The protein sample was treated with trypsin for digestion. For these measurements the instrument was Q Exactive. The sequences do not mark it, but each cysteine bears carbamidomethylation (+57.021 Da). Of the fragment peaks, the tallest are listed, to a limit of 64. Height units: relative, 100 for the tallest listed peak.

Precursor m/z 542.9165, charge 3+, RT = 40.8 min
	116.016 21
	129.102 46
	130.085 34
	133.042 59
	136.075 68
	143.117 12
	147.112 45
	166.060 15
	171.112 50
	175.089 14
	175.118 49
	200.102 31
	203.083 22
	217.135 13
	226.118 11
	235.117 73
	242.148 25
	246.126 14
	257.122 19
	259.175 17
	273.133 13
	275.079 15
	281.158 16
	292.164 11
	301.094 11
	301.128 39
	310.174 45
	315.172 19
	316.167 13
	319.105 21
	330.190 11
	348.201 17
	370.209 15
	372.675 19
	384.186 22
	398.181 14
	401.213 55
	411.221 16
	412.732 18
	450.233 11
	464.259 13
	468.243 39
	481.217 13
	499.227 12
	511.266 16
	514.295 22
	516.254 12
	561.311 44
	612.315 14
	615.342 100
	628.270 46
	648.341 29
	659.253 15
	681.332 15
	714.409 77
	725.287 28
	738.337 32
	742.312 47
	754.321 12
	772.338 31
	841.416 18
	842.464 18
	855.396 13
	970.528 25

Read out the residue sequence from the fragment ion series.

The 3+ precursor at m/z 542.9165 corresponds to a neutral mass of 1625.728 Da.

y ladder, starting at 19.018 for water plus a proton, read from the C-terminus:
y1 147.112: +128.094 = K
y2 310.174: +163.062 = Y
y3 411.221: +101.047 = T
y4 468.243: +57.022 = G
y5 628.270: +160.027 = C(+57.02)
y6 742.312: +114.042 = N
y7 855.396: +113.084 = L/I
Delta mass, final y ion to intact peptide (MH+): 771.34 = residues left unassigned

b ions in order from the N-terminus, measured from a proton (1.007):
b 348.201: +347.194 = residues left unassigned
b 511.266: +163.065 = Y
b 612.315: +101.049 = T
b 772.338: +160.023 = C(+57.02)

Sequence with mass gaps: [347.194]YTCLNCGTYK. Any L could be I.

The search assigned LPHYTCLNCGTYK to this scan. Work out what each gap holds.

347.194: LPH, 347.196 by calculation
Calculated mass 1625.733 Da; observed 1625.728 Da.

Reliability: high, 99%
Ions assigned: 129.102 is y(1)-H2O | 130.085 is y(1)-NH3 | 133.042 is C(cam) immonium | 136.075 is Y immonium | 147.112 is y(1) | 292.164 is y(2)-H2O | 301.094 is CGT-H2O internal | 310.174 is y(2) | 319.105 is CGT internal | 330.190 is b(3)-H2O | 348.201 is b(3) | 398.181 is PHY internal | 411.221 is y(3) | 450.233 is y(4)-H2O | 468.243 is y(4) | 499.227 is PHYT internal | 511.266 is b(4) | 612.315 is b(5) | 628.270 is y(5) | 659.253 is PHYTC internal | 725.287 is y(6)-NH3 | 742.312 is y(6) | 754.321 is b(6)-H2O | 772.338 is b(6) | 855.396 is y(7)
Probably co-isolated: LGAQVTLPER, 2+, precursor 542.31. Ions: 171.112 is b(2) | 175.118 is y(1) | 242.148 is b(3) | 401.213 is y(3) | 514.295 is y(4) | 615.342 is y(5) | 714.409 is y(6) | 842.464 is y(7) | 970.528 is y(9)